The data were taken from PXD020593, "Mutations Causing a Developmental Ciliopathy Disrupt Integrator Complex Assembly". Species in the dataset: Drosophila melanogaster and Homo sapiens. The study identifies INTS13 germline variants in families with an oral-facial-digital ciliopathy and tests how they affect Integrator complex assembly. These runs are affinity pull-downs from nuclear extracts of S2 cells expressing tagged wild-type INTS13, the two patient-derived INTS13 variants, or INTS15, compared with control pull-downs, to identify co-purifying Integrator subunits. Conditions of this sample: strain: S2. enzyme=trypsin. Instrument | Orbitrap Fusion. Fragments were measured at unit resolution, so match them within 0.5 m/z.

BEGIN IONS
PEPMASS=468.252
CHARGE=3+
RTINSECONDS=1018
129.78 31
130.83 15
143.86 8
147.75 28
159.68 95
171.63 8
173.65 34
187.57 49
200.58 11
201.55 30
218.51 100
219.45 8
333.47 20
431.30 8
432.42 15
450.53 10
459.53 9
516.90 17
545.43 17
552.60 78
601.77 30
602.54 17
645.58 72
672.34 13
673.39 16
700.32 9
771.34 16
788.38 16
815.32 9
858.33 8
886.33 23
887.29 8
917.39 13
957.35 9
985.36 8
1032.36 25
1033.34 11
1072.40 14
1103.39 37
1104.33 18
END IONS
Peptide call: ISVADEDKLVDAK - almost certain, 99%
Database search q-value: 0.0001
Ions assigned: 218.51 (y2); 432.42 (y4); 459.53 (y8²⁺); 516.90 (y9²⁺); 545.43 (y5); 552.60 (y10²⁺); 601.77 (y11²⁺); 645.58 (y12²⁺); 673.39 (y6); 788.38 (y7); 858.33 (b8); 917.39 (y8); 1032.36 (y9); 1033.34 (y9 13C); 1103.39 (y10); 1104.33 (y10 13C)